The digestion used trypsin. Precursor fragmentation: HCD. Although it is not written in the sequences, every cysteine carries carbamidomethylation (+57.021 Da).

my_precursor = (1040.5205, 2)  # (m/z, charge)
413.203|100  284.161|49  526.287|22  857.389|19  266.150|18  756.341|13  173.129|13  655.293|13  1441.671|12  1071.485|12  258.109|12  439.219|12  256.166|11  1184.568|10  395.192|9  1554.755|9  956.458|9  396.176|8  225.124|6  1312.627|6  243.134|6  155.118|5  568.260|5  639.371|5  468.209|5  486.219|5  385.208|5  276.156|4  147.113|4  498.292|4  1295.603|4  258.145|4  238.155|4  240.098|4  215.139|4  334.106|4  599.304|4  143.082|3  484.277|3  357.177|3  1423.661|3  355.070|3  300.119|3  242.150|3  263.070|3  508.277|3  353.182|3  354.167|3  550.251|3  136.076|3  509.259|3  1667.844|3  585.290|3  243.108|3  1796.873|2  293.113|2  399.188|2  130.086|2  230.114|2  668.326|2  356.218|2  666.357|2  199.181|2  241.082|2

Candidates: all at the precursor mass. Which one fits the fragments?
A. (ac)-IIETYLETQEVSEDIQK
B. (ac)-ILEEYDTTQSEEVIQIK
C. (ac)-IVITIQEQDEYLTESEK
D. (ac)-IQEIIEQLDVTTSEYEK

D, that is, (ac)-IQEIIEQLDVTTSEYEK. b and y ions with a match: 1 for A, 1 for B, 2 for C and 19 for D.

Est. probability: 99%
Peak assignments:
m/z 130.086: y1-NH3
m/z 136.076: Imm-Y
m/z 147.113: y1
m/z 215.139: internal EI-CO
m/z 225.124: internal EI-H2O
m/z 230.114: internal QE-CO
m/z 240.098: internal QE-H2O
m/z 242.150: internal QL
m/z 243.134: internal EI
m/z 256.166: a2
m/z 258.109: internal QE
m/z 258.145: y2-H2O
m/z 266.150: b2-H2O
m/z 276.156: y2
m/z 284.161: b2
m/z 293.113: internal EY
m/z 356.218: internal EII
m/z 357.177: internal QLD
m/z 385.208: a3
m/z 395.192: b3-H2O
m/z 396.176: b3-NH3
m/z 413.203: b3
m/z 439.219: y3
m/z 484.277: internal QEII
m/z 486.219: internal EQLD
m/z 498.292: a4
m/z 508.277: b4-H2O
m/z 509.259: b4-NH3
m/z 526.287: b4
m/z 550.251: y4-H2O
m/z 568.260: y4
m/z 639.371: b5
m/z 655.293: y5
m/z 756.341: y6
m/z 857.389: y7
m/z 956.458: y8
m/z 1071.485: y9
m/z 1184.568: y10
m/z 1295.603: y11-NH3
m/z 1312.627: y11
m/z 1423.661: y12-H2O
m/z 1441.671: y12
m/z 1554.755: y13
m/z 1667.844: y14
m/z 1796.873: y15